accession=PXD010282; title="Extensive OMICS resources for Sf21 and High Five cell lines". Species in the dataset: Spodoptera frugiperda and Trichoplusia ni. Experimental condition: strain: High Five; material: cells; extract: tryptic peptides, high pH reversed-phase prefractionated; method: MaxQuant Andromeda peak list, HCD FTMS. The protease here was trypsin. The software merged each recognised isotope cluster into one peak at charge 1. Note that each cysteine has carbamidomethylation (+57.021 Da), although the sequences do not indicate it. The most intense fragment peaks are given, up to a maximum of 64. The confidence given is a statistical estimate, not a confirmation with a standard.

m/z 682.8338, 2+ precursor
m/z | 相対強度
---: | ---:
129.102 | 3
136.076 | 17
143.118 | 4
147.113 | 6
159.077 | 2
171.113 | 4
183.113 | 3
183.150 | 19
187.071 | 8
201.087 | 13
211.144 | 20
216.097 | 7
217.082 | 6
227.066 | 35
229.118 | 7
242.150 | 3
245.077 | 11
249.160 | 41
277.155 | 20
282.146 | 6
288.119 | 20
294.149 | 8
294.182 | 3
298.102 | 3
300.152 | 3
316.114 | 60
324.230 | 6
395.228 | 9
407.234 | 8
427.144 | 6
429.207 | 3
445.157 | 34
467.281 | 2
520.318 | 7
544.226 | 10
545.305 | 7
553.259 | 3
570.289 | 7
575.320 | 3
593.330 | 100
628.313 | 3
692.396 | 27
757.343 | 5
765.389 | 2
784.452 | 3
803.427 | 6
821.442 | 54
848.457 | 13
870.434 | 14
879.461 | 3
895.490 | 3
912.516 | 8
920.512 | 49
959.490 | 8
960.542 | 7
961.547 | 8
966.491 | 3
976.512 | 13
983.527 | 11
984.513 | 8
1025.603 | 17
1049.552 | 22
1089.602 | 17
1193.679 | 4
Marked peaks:
m/z 129.102: y1-H2O
m/z 147.113: y1
m/z 159.077: int DA-CO
m/z 187.071: int DA
m/z 201.087: int AE
m/z 217.082: a2
m/z 227.066: b2-H2O
m/z 229.118: int EV
m/z 245.077: b2
m/z 277.155: y2-NH3
m/z 288.119: a3
m/z 294.182: y2
m/z 298.102: b3-H2O
m/z 316.114: b3
m/z 395.228: y3
m/z 427.144: b4-H2O
m/z 445.157: b4
m/z 544.226: b5
m/z 575.320: y5-H2O
m/z 593.330: y5
m/z 692.396: y6
m/z 803.427: y7-H2O
m/z 821.442: y7
m/z 920.512: y8
m/z 1049.552: y9
Sequence: [Acetyl]-SDAEVEVPTTFK - confident
PTMs: acetylation on the N-terminus; Monoisotopic mass: 1363.6507 Da; Backbone bonds with an ion: 9 of 11; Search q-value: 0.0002; Protein: E3 ubiquitin-protein ligase RNF113A (LOC113500157, A0A7E5W8X9); Measured neutral mass: 1363.653 Da